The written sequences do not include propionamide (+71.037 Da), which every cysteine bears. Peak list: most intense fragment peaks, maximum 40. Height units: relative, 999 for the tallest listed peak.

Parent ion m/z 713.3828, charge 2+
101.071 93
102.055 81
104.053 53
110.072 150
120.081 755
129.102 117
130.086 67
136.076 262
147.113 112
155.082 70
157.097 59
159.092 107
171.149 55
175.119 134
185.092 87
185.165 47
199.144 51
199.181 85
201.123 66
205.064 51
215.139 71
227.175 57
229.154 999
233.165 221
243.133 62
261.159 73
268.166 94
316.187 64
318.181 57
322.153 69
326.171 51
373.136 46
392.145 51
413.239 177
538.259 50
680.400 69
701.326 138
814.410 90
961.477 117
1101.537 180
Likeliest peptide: LLQDEFPGIPSPL (prob. 0.75); another sequence or form (prob. 0.25)
Neutral mass: 1424.751 Da
Peak labels: 229.154 = y2, 316.187 = y3, 413.239 = y4, 680.400 = y7, 227.175 = b2, 199.181 = a2, 155.082 = int. PG, 157.097 = int. PS-CO, 185.092 = int. PS, 268.166 = int. PGI, 373.136 = int. QDE, 392.145 = int. DEF, 101.071 = imm(Q), 102.055 = imm(E), 120.081 = imm(F)

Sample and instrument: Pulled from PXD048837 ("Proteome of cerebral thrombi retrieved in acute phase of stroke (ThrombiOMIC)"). Source organism: Homo sapiens. Experimental condition: material: cerebral thrombus; clinical group: acute ischemic stroke with large vessel occlusion; treatment: mechanical thrombectomy; extract: gel portion 130-40 kDa, in-gel tryptic digest. Proteins were digested with trypsin. Instrument: Q Exactive (fragmentation by HCD).